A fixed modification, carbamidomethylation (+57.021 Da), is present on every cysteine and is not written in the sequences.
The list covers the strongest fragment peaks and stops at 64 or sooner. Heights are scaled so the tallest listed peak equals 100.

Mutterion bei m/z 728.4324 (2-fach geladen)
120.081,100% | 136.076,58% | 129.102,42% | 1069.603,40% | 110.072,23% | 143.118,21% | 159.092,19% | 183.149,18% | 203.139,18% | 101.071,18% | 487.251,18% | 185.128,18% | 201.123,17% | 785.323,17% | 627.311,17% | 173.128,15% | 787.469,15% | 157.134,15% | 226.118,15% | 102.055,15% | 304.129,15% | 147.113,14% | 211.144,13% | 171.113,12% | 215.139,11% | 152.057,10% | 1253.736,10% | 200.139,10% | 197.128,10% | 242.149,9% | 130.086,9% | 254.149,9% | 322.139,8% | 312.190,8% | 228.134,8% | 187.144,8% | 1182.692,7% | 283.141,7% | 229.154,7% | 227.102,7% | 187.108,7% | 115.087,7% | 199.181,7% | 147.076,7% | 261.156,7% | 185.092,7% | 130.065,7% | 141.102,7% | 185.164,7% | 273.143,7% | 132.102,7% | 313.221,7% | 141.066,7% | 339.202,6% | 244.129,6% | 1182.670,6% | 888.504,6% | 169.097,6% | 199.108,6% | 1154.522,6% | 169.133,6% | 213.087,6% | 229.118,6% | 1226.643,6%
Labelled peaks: y2 at 203.139 | b3 at 313.221 | b7 at 787.469 | b10 at 1069.603 | b11 at 1182.692 | b12 at 1253.736 | y2-H2O at 185.128 | Q immonium at 101.071 | Y immonium at 136.076
First choice: KLAPITYPQGLALA
Certainty: 70%

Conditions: Taxonomy: Mus musculus. Sample details: strain: NOD; material: pancreatic islets. Enzyme used for proteolysis: trypsin. Instrument for these spectra: timsTOF. Peaks come from MaxQuant's processed lists, in which most multiply charged fragments are given as 1+.